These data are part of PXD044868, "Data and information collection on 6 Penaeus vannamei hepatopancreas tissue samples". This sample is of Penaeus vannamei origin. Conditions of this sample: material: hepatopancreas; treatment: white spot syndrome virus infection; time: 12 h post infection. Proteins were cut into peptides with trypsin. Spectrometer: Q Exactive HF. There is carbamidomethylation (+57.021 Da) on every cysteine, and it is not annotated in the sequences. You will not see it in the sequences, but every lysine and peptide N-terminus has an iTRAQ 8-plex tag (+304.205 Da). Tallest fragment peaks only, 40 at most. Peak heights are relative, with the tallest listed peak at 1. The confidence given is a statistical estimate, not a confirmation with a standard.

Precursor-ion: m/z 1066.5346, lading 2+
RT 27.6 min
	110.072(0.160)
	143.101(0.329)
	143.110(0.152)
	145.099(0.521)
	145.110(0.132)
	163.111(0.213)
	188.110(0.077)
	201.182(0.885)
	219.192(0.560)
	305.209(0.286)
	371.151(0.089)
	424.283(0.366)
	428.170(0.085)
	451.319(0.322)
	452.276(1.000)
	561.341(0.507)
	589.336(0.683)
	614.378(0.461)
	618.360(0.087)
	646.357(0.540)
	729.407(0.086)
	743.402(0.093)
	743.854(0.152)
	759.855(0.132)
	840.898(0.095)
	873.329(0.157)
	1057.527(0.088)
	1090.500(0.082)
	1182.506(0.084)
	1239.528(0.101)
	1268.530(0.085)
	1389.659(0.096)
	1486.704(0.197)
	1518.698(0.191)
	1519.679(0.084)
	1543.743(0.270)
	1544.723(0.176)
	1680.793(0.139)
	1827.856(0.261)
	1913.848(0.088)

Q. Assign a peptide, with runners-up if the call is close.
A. FHGPPTTCSNDYK
Estimated confidence: confident

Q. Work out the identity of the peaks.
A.
b1+ 452.276
b2+ 589.336
b3+ 646.357
a2+ 561.341
y2+ 614.378
a1+ 424.283
y1+ 451.319
intact tag 305.209
y11+ 1543.743
y10+ 1486.704
b11+ 1518.698
imm H 110.072
y10++ 743.854
y12+ 1680.793
b11++ 759.855
y9+ 1389.659
y12++ 840.898
b4+ 743.402
p-H2O++ 1057.527
a3+ 618.360
y3+ 729.407
y6+ 1090.500

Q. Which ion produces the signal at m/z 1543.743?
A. Ion: y11+. m/z: 1543.743. Corresponds to the last 11 residues (GPPTTCSNDYK), charge 1+.